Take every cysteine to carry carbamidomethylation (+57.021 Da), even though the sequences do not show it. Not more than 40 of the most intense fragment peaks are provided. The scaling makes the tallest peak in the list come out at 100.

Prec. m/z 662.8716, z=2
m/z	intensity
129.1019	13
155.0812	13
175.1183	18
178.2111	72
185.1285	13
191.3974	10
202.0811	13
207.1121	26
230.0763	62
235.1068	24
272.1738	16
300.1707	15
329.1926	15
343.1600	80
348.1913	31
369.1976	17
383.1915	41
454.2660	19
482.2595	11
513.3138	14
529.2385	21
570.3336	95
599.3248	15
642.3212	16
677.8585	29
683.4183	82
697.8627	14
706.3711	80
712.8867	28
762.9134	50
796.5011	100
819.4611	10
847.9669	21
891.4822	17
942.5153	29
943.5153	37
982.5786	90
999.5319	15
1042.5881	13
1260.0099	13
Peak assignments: 155.0812 -> internal-GP, 175.1183 -> y1, 185.1285 -> internal-AI, 202.0811 -> a2, 230.0763 -> b2, 272.1738 -> y2, 300.1707 -> internal-IW, 329.1926 -> y3, 343.1600 -> b3, 513.3138 -> y5, 529.2385 -> b4, 570.3336 -> y6, 642.3212 -> b5, 683.4183 -> y7, 796.5011 -> y8, 982.5786 -> y9
Top candidate: NDIWLLGAIGPR
Est. probability: 99%
Other contenders: nothing close
Elemental formula: C61H97N17O16
Theoretical neutral mass: 1323.7299 Da
Bond coverage: 9 of 11
Cleavage: one end was not made by the enzyme

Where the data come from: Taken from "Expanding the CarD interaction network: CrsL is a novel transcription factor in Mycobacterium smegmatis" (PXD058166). Organism of origin: Mycolicibacterium smegmatis. The sample: material: cells; genotype: ApeB-FLAG; treatment: anhydrotetracycline induction; dose: 10 ng/mL anhydrotetracycline; time: stationary phase (24 h); medium: Middlebrook 7H9 with 0.2% glycerol and 0.05% Tween 80; extract: anti-FLAG immunoprecipitation eluate. Proteolysis was carried out with trypsin. Measured on Orbitrap Fusion Lumos (HCD).